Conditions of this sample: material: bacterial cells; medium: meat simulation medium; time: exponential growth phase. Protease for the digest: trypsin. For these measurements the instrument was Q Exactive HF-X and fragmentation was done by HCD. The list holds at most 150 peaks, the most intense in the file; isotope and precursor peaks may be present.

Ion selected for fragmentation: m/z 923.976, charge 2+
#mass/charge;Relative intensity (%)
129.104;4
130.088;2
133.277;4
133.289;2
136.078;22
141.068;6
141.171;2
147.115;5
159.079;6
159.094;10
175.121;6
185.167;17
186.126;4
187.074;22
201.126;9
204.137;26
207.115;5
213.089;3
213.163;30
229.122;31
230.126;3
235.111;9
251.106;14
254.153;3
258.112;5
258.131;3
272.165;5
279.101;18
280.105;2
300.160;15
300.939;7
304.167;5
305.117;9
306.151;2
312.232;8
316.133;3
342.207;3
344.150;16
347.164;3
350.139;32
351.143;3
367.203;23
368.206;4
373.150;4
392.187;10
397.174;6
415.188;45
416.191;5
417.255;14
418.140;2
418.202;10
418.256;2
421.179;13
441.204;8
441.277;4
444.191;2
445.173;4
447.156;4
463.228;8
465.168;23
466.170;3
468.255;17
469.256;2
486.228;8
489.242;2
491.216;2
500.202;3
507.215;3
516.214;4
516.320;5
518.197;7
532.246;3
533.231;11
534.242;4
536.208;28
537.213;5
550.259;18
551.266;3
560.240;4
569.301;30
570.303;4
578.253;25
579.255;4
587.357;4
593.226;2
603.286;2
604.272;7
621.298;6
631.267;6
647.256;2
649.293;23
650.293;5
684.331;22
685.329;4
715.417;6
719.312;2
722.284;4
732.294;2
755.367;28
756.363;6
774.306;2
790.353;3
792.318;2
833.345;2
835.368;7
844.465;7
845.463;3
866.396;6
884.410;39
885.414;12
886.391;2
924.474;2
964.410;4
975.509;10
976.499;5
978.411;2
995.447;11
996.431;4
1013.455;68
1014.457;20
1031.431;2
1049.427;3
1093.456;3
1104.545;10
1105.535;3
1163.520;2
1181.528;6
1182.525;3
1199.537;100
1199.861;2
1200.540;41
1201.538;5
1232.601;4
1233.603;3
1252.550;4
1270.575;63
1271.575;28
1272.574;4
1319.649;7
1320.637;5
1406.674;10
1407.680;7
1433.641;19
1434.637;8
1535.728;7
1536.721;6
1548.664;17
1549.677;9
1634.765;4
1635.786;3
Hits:
- VIVESSQEMEQAVLER (confidence 90%)
Mods: none; Formula: C77H131N21O29S; Calculated mass: 1845.9142 Da; Bond coverage: 14 of 15; Neutral mass: 1845.937 Da
Fragment annotation:
175.121	y1
185.167	a2
213.163	b2
304.167	y2
312.232	b3
417.255	y3
418.256	y3 isotope
441.277	b4
516.320	y4
587.357	y5
715.417	y6
844.465	y7
845.463	y7 isotope
975.509	y8
1104.545	y9
1232.601	y10
1233.603	y10 isotope
1319.649	y11
1406.674	y12
1407.680	y12 isotope
1535.728	y13
1536.721	y13 isotope
Likely interfering peptide: ADIDYAWEEADTTYGK [z=2] - y1 147.115, b2 187.074, y2 204.137, b3 300.160, y3 367.203, b4 415.188, y4 468.255, y5 569.301, b5 578.253, b6 649.293, y6 684.331, y7 755.367, b7 835.368, y8 884.410, y9 1013.455, b9 1093.456, y10 1199.537, y11 1270.575, y12 1433.641, y13 1548.664